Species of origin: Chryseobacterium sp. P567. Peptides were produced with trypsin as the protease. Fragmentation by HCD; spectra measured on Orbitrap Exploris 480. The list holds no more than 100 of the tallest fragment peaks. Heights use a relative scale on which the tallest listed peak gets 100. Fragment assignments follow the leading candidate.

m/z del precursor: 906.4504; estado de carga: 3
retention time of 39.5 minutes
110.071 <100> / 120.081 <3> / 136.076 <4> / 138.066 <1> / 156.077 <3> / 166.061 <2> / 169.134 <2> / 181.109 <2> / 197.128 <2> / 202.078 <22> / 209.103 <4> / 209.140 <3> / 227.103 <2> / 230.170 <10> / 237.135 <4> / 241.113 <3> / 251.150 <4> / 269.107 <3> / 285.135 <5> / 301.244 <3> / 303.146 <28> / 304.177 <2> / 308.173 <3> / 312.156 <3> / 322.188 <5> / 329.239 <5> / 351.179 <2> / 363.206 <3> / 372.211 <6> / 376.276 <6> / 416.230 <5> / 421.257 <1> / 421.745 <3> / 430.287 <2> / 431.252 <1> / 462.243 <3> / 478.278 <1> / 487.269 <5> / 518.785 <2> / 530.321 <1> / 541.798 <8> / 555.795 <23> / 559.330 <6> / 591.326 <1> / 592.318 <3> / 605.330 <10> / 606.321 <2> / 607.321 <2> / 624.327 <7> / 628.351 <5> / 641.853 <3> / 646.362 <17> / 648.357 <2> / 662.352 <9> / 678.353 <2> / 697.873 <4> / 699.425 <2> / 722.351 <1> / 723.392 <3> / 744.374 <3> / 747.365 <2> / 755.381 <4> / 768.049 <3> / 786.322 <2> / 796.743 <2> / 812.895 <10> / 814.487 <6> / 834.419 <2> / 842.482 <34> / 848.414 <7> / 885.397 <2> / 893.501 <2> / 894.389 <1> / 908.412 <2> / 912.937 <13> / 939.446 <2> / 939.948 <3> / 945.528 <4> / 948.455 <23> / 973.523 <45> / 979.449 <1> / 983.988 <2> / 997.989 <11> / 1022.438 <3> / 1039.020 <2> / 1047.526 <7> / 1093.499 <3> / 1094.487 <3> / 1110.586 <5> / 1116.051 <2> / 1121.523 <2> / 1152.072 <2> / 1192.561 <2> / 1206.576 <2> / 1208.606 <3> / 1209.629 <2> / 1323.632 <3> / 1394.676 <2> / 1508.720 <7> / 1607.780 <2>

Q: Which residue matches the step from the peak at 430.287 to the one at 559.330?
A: The step is 129.043; glutamate (E) has residue mass 129.043 and matches it.

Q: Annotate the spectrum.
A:
m/z 303.146: y2
m/z 416.230: y3
m/z 487.269: y4
m/z 624.327: y5
m/z 723.392: y6
m/z 893.501: y8
m/z 1208.606: y11
m/z 1323.632: y12
m/z 1394.676: y13
m/z 1508.720: y14
m/z 1607.780: y15
m/z 329.239: b1
m/z 430.287: b2
m/z 559.330: b3
m/z 646.362: b4
m/z 842.482: b6
m/z 973.523: b7
m/z 1110.586: b8
m/z 555.795: b8 2+
m/z 605.330: b9 2+
m/z 662.352: b10 2+
m/z 697.873: b11 2+
m/z 755.381: b12 2+
m/z 812.895: b13 2+
m/z 848.414: b14 2+
m/z 912.937: b15 2+
m/z 948.455: b16 2+
m/z 997.989: b17 2+
m/z 1047.526: b18 2+
m/z 1116.051: b19 2+
m/z 285.135: y2-H2O
m/z 628.351: b4-H2O
m/z 939.446: b16-H2O 2+
m/z 939.948: b16-NH3 2+
m/z 1039.020: b18-NH3 2+
m/z 301.244: a1
m/z 814.487: a6
m/z 945.528: a7
m/z 169.134: PV-CO internal
m/z 181.109: HA-CO internal
m/z 197.128: PV internal
m/z 209.103: HA internal
m/z 209.140: HV-CO internal
m/z 237.135: HV internal
m/z 241.113: MH-CO internal
m/z 251.150: IH internal
m/z 269.107: MH internal
m/z 308.173: VHA internal
m/z 322.188: HAI internal
m/z 351.179: HVN internal
m/z 421.257: VHAI internal
m/z 110.071: immonium H
m/z 120.081: immonium F
m/z 230.170: intact tag

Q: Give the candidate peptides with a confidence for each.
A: [TMT6plex]-VTESPVMHVNADDAEAVVHAIHF, 0.90